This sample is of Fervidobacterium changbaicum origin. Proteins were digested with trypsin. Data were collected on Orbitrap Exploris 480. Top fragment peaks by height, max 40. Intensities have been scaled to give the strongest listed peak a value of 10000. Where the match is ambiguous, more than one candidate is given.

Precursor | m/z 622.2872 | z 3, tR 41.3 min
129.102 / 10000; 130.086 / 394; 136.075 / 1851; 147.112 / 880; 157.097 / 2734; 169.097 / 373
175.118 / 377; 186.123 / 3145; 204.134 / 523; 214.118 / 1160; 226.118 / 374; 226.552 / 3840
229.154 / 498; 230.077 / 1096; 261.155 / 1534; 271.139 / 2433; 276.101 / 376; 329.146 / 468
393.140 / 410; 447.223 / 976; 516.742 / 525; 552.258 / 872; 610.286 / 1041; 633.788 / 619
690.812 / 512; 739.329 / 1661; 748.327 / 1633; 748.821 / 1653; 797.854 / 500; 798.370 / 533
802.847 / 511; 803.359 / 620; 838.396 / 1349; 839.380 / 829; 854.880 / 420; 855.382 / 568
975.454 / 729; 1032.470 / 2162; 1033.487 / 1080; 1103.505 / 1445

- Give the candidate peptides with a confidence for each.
  GVNVDNYAGHVEYGEGGK
Estimated confidence: 0.99

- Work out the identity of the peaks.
  147.11,y1
204.13,y2
261.16,y3
447.22,y5
610.29,y6
739.33,y7
838.40,y8
975.45,y9
1032.47,y10
516.74,y10 2+
1103.51,y11
552.26,y11 2+
633.79,y12 2+
690.81,y13 2+
748.33,y14 2+
797.85,y15 2+
854.88,y16 2+
157.10,b2
271.14,b3
802.85,b15 2+
130.09,y1-NH3
186.12,y2-H2O
129.10,a2
214.12,int VN
230.08,int DN
329.15,int NVD
393.14,int DNY
136.08,imm(Y)
855.38,y16 2+ iso1

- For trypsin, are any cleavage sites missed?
  None.

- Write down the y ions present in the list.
  y1, y2, y3, y5, y6, y7, y8, y9, y10, y11, y12, y13, y14, y15 and y16.

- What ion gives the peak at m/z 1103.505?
  Assignment for m/z 1103.505: y11, i.e. the last 11 residues (AGHVEYGEGGK), charge 1+.